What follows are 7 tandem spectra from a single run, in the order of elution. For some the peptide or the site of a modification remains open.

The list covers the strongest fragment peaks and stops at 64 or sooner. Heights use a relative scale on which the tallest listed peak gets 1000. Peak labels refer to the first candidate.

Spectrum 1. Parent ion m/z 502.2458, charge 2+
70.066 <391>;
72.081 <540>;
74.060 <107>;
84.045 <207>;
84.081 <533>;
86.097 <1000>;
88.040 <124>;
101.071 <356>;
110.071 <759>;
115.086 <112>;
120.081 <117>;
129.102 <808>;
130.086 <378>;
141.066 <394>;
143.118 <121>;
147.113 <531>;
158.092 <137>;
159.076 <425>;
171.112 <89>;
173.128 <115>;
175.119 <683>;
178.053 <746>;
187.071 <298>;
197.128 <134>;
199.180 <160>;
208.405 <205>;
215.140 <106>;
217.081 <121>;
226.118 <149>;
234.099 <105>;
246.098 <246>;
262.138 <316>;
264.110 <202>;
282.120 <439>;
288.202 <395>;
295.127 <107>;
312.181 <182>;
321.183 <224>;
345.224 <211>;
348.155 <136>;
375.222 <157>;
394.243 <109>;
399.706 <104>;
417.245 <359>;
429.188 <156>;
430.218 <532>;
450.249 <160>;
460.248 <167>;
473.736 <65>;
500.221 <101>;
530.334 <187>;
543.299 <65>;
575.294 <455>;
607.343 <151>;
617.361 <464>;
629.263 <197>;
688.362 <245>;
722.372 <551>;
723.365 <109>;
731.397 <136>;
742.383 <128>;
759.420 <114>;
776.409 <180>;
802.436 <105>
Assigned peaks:
* 147.113 = y1
* 262.138 = y2
* 375.222 = y3
* 575.294 = y5
* 722.372 = y6
* 430.218 = y7++
* 473.736 = y8++
* 282.120 = b3
* 429.188 = b4
* 500.221 = b5
* 629.263 = b6
* 129.102 = y1-H2O
* 130.086 = y1-NH3
* 264.110 = b3-H2O
* 348.155 = internal FAE
* 84.045 = immonium E-H2O
* 84.081 = immonium K-NH3
* 86.097 = immonium L/I
* 88.040 = immonium D
* 110.071 = immonium H
* 120.081 = immonium F
ID: GSHFAELDK (confidence 99%)
Organism: Amycolatopsis mediterranei

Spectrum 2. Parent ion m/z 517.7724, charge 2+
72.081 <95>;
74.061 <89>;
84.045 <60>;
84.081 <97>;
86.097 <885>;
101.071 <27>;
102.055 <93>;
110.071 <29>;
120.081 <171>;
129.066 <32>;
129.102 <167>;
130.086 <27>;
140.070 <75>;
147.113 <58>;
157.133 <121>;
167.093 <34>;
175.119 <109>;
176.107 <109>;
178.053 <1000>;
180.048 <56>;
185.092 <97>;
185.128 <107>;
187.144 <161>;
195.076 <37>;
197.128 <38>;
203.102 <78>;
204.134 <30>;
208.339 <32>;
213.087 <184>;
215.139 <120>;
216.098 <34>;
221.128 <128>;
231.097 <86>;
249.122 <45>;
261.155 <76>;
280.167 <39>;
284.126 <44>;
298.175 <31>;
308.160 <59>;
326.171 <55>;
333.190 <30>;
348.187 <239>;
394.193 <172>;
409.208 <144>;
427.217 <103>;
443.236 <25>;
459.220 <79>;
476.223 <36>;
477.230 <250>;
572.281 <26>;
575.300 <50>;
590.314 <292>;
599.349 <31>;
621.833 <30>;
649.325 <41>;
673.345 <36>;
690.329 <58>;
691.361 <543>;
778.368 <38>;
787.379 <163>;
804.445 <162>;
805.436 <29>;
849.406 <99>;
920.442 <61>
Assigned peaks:
* 147.113 = y1
* 204.134 = y2
* 261.155 = y3
* 348.187 = y4
* 477.230 = y5
* 590.314 = y6
* 691.361 = y7
* 804.445 = y8
* 231.097 = b2
* 129.102 = y1-H2O
* 130.086 = y1-NH3
* 459.220 = y5-H2O
* 673.345 = y7-H2O
* 213.087 = b2-H2O
* 326.171 = b3-H2O
* 427.217 = b4-H2O
* 102.055 = a1
* 203.102 = a2
* 187.144 = internal TI-CO
* 197.128 = internal TI-H2O
* 215.139 = internal TI
* 74.061 = immonium T
* 84.045 = immonium E-H2O
* 84.081 = immonium K-NH3
* 86.097 = immonium L/I
ID: ETITLESGGK (confidence 99%)
Organism: Amycolatopsis mediterranei

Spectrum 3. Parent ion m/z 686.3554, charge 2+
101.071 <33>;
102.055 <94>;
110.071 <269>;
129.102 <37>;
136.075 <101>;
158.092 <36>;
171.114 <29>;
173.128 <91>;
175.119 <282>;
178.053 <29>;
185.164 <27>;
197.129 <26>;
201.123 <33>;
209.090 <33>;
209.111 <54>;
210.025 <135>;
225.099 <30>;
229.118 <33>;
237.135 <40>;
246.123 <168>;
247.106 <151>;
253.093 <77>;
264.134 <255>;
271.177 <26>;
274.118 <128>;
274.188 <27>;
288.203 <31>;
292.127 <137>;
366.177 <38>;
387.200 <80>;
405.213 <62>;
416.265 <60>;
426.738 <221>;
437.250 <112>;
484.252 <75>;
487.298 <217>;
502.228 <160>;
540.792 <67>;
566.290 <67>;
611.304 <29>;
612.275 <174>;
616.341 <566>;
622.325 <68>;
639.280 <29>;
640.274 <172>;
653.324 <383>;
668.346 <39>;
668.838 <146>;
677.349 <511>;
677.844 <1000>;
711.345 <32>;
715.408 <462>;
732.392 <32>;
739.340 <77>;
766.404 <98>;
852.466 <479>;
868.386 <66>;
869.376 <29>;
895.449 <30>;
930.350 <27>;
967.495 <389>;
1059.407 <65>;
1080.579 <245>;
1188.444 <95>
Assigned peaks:
* 175.119 = y1
* 288.203 = y2
* 416.265 = y3
* 487.298 = y4
* 616.341 = y5
* 715.408 = y6
* 852.466 = y7
* 426.738 = y7++
* 967.495 = y8
* 484.252 = y8++
* 1080.579 = y9
* 540.792 = y9++
* 622.325 = y10++
* 292.127 = b2
* 405.213 = b3
* 158.092 = y1-NH3
* 271.177 = y2-NH3
* 274.118 = b2-H2O
* 387.200 = b3-H2O
* 502.228 = b4-H2O
* 640.274 = b5-NH3
* 739.340 = b6-NH3
* 868.386 = b7-NH3
* 101.071 = a1
* 264.134 = a2
* 677.349 = precursor-H2O++
* 677.844 = precursor-NH3++
* 201.123 = internal LD-CO
* 225.099 = internal DH-CO
* 229.118 = internal LD
* 237.135 = internal HV
* 253.093 = internal DH
* 366.177 = internal LDH
* 102.055 = immonium E
* 110.071 = immonium H
* 136.075 = immonium Y
ID: QYLDHVEAQLR (confidence 99%)
Organism: Amycolatopsis mediterranei

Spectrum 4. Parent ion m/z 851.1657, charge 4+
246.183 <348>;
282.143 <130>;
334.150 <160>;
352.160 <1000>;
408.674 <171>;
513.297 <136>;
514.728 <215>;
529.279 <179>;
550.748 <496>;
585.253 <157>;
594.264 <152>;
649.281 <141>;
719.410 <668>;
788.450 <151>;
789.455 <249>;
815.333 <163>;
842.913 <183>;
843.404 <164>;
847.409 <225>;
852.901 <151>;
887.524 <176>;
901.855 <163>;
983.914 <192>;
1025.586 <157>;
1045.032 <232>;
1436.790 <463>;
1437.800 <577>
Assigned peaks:
* 246.183 = y2
* 788.450 = y8
* 887.524 = y9
* 1436.790 = y14
* 352.160 = b3
* 815.333 = b7
* 514.728 = b9++
* 334.150 = b3-H2O
* 585.253 = b11-NH3++
* 649.281 = b12-NH3++
* 1437.800 = y14 isotope
ID: DVHPNDHVNASQSSNDTFPTTIHVAATEAVVK (confidence 60%)

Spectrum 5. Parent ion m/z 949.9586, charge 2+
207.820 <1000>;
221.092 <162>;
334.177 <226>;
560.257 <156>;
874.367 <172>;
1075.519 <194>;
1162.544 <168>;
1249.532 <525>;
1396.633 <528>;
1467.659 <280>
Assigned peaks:
* 560.257 = y5
* 874.367 = y8
* 221.092 = b2
* 334.177 = b3
ID: YGLVAFSSSLDQAGPC[Carbamidomethyl]AR (confidence 60%)

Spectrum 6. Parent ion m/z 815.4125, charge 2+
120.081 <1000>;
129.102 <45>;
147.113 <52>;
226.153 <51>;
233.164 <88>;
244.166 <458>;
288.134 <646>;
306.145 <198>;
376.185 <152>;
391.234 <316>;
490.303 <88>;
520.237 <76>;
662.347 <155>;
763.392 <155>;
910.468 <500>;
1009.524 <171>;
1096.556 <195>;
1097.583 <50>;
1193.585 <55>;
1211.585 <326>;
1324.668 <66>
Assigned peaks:
* 147.113 = y1
* 244.166 = y2
* 391.234 = y3
* 490.303 = y4
* 662.347 = y6
* 763.392 = y7
* 910.468 = y8
* 1009.524 = y9
* 1096.556 = y10
* 1211.585 = y11
* 1324.668 = y12
* 306.145 = b3
* 129.102 = y1-H2O
* 226.153 = y2-H2O
* 1193.585 = y11-H2O
* 288.134 = b3-H2O
* 376.185 = internal FLD
* 120.081 = immonium F
ID: ASFLDSVFTGDVFPK (confidence 99%)
Organism: Amycolatopsis mediterranei

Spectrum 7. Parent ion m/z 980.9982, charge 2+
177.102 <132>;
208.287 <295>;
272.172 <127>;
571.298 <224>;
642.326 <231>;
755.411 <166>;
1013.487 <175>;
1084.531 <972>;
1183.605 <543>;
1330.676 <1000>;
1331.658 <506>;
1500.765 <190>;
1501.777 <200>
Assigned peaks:
* 272.172 = y2
* 571.298 = y5
* 642.326 = y6
* 755.411 = y7
* 1013.487 = y9
* 1084.531 = y10
* 1183.605 = y11
* 1330.676 = y12
* 1500.765 = y14
* 177.102 = a2
* 1501.777 = y14 isotope
ID: GFQQGIFVAEEIAGQNPR (confidence 99%)
Organism: Amycolatopsis mediterranei

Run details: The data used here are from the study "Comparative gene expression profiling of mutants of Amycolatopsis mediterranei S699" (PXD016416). Sample organism: Amycolatopsis mediterranei S699. The protease used was trypsin. Acquisition was done on Q Exactive.